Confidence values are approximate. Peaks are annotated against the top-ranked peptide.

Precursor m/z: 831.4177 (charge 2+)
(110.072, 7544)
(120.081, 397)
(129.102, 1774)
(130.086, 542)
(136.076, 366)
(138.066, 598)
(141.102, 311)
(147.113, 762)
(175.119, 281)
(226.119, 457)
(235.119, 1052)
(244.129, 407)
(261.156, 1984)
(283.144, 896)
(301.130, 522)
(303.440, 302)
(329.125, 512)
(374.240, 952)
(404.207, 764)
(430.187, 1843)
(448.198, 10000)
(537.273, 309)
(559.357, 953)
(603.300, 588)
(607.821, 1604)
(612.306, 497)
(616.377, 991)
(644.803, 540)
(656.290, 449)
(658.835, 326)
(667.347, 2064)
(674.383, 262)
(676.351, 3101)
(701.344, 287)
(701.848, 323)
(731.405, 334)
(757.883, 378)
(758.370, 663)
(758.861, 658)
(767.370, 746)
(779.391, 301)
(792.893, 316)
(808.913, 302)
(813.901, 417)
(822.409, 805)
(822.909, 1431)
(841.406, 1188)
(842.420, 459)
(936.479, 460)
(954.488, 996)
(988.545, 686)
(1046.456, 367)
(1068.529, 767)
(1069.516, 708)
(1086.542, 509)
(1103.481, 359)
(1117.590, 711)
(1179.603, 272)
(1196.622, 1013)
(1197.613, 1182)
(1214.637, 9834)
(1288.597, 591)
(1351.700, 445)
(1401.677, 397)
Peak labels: imm(H) at 110.072 | imm(F) at 120.081 | y1-H2O at 129.102 | y1-NH3 at 130.086 | imm(Y) at 136.076 | y1 at 147.113 | int HP at 235.119 | y2-NH3 at 244.129 | y2 at 261.156 | a2 at 283.144 | int YH at 301.130 | y3 at 374.240 | b3-H2O at 430.187 | b3 at 448.198 | y4 at 559.357 | y10²⁺ at 607.821 | y5 at 616.377 | b10²⁺ at 644.803 | b5-H2O at 656.290 | y11-H2O²⁺ at 667.347 | y11²⁺ at 676.351 | b11²⁺ at 701.344 | b11²⁺ isotope at 701.848 | y6 at 731.405 | y12²⁺ at 757.883 | b12²⁺ at 758.370 | parent-H2O²⁺ at 822.409 | parent-NH3²⁺ at 822.909 | y8 at 988.545 | b8 at 1046.456 | b9 at 1103.481 | y9 at 1117.590 | y10-H2O at 1196.622 | y10-NH3 at 1197.613 | y10 at 1214.637 | b10 at 1288.597 | y11 at 1351.700 | b11 at 1401.677
Plausible peptides:
#1 FYHPEKEDGK[Carbamidomethyl]LNK (confidence 0.90)
Mods: carbamidomethylation on K10
Elemental formula: C75H112N20O23
Calculated mass: 1660.8209 Da
Precursor error: -0.0 ppm
Share of listed intensity explained: 81%
Bond coverage: 11 of 12
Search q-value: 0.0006
Order not fixed by the main ion series: K6-E7

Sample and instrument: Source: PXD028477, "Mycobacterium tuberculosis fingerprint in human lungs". Organisms in this study: Homo sapiens and Mycobacterium tuberculosis H37Rv. Sample details: material: exhaled breath condensate; extract: total protein, trypsin digest. The sample was digested using trypsin. The data come from Q Exactive HF-X.